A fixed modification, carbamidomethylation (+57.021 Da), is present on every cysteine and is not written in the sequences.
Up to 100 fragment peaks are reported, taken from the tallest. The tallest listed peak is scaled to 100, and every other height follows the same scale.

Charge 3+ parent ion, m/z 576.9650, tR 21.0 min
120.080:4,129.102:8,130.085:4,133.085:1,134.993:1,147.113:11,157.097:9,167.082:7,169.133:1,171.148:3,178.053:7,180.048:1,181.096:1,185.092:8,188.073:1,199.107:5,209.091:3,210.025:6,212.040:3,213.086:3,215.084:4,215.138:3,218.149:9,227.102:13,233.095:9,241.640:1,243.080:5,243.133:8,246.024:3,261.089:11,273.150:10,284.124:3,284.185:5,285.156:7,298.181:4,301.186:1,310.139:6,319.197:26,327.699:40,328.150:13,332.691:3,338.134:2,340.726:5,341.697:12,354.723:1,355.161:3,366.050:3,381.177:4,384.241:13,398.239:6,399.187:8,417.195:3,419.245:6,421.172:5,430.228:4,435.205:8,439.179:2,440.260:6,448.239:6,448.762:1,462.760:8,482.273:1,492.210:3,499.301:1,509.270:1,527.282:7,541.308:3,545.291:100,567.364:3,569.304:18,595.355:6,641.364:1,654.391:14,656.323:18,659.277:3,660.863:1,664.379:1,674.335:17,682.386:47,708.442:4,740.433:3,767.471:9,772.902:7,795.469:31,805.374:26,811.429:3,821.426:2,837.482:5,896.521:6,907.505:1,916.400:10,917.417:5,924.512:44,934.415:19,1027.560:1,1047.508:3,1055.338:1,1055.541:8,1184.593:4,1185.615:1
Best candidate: SPVRELLEMEPETAK (almost certain, 99%)
Mods: none | Precursor error: -1.9 ppm | Bonds covered: 13 of 14 | Protein: Endoribonuclease Dicer (Dicer1, Q8R418) | Protein's organism: Mus musculus | Precursor neutral mass: 1727.873 Da | Stretches of unproven order: V3-R4
Fragment ions: y(1)-H2O+ (129.10); y(1)-NH3+ (130.09); y(1)+ (147.11); a(2)+ (157.10); b(2)-H2O+ (167.08); b(2)+ (185.09); EP-CO internal (199.11); EP-H2O internal (209.09); EL-CO internal (215.14); y(2)+ (218.15); EP internal (227.10); EM-CO internal (233.10); EM-H2O internal (243.08); EL internal (243.13); EM internal (261.09); y(5)++ (273.15); b(5)++ (285.16); y(3)-H2O+ (301.19); PET-H2O internal (310.14); y(3)+ (319.20); PET internal (328.15); b(6)-H2O++ (332.69); b(6)++ (341.70); b(7)++ (398.24); PETA internal (399.19); y(4)-H2O+ (430.23); b(4)+ (440.26); y(4)+ (448.24); b(8)++ (462.76); PVRE internal (482.27); y(5)-H2O+ (527.28); a(5)+ (541.31); y(5)+ (545.29); b(5)+ (569.30); PVREL internal (595.36); a(6)+ (654.39); y(6)-H2O+ (656.32); b(6)-H2O+ (664.38); y(6)+ (674.34); b(6)+ (682.39); PVRELL internal (708.44); a(7)+ (767.47); y(13)++ (772.90); b(7)+ (795.47); y(7)+ (805.37); y(14)++ (821.43); a(8)+ (896.52); y(8)-H2O+ (916.40); b(8)+ (924.51); y(8)+ (934.42); y(9)+ (1047.51); b(10)+ (1184.59)

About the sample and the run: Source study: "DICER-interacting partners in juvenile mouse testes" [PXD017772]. The sample was sourced from Mus musculus. Sample details: material: testis lysate; time: 17-18 days postpartum; treatment: anti-DICER immunoprecipitation; extract: immunoprecipitate, on-bead trypsin digest. Proteolysis was carried out with trypsin. For these measurements the instrument was Q Exactive HF-X and fragmentation was done by HCD.